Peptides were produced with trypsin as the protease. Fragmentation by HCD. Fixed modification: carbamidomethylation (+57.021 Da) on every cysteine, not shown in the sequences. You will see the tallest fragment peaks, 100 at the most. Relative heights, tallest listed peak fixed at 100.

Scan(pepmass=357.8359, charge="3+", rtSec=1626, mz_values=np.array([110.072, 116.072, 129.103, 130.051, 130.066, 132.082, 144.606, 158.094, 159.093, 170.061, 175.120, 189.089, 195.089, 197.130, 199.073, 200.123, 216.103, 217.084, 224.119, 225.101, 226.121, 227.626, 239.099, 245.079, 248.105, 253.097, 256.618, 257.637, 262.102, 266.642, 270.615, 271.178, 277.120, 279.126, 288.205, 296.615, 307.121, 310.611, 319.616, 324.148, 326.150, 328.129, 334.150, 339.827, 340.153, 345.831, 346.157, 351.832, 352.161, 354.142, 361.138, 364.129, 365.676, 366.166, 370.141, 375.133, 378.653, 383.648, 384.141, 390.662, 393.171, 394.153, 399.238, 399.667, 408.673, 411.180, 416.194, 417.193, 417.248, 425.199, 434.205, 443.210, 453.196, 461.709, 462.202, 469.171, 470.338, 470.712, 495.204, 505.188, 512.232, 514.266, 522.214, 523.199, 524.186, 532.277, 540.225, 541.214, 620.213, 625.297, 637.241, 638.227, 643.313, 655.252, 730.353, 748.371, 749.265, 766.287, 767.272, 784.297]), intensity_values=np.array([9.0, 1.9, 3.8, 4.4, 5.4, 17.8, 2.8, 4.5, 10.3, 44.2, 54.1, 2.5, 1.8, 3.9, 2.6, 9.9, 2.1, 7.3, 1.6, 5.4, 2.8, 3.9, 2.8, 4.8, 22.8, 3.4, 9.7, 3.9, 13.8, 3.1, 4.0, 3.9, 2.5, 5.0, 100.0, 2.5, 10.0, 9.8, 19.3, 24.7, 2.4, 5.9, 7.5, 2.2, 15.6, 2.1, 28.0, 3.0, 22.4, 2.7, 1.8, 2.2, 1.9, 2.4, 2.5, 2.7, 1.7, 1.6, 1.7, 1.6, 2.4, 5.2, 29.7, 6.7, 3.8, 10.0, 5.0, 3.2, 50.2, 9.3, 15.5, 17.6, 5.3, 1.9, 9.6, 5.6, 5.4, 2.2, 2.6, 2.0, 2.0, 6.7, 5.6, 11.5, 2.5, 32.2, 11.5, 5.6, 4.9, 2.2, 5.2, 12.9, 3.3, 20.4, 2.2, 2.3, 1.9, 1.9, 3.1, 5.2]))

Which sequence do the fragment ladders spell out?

The precursor appears at m/z 357.8359 with charge 3+; its neutral mass is 1070.486 Da.

In the y series, reading runs from the C-terminus and begins at water plus a proton (19.018):
y1 175.120: +156.102 = R
y2 288.205: +113.085 = L/I
y3 417.248: +129.043 = E
y4 532.277: +115.029 = D
Last y -> MH+ (whole peptide): 539.22 = an unread stretch

The b-ion series, read from the N-terminus, with a start of 1.007 (one proton):
b2 324.148: +323.141 = a gap that fits H + W (order open)
b3 411.180: +87.032 = S
b4 540.225: +129.045 = E
b5 655.252: +115.027 = D
b6 784.297: +129.045 = E
What remains between the final b ion and the whole peptide (MH+, less water)? 269.19 = a gap that fits L/I + R (order open)

Result: [323.141]SEDELR, incomplete where a mass is shown. L stands for leucine or isoleucine, which have the same mass.

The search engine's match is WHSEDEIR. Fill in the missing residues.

WH weighs 323.138, for the gap of 323.141.
Total: 1070.478 Da calculated, 1070.486 Da from the precursor.

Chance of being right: 0.99
Ions assigned: 175.120 y1, 288.205 y2, 144.606 y2++, 417.248 y3, 532.277 y4, 266.642 y4++, 443.210 y7++, 324.148 b2, 411.180 b3, 540.225 b4, 270.615 b4++, 655.252 b5, 328.129 b5++, 784.297 b6, 158.094 y1-NH3, 271.178 y2-NH3, 399.238 y3-H2O, 200.123 y3-H2O++, 514.266 y4-H2O, 257.637 y4-H2O++, 643.313 y5-H2O, 365.676 y6-H2O++, 366.166 y6-NH3++, 434.205 y7-H2O++, 393.171 b3-H2O, 522.214 b4-H2O, 637.241 b5-H2O, 766.287 b6-H2O, 383.648 b6-H2O++, 512.232 a4, 351.832 precursor-H2O+++, 352.161 precursor-NH3+++, 189.089 internal SE-CO, 199.073 internal SE-H2O, 217.084 internal SE, 225.101 internal HS, 245.079 internal ED, 354.142 internal HSE, 469.171 internal HSED, 110.072 immonium H, 159.093 immonium W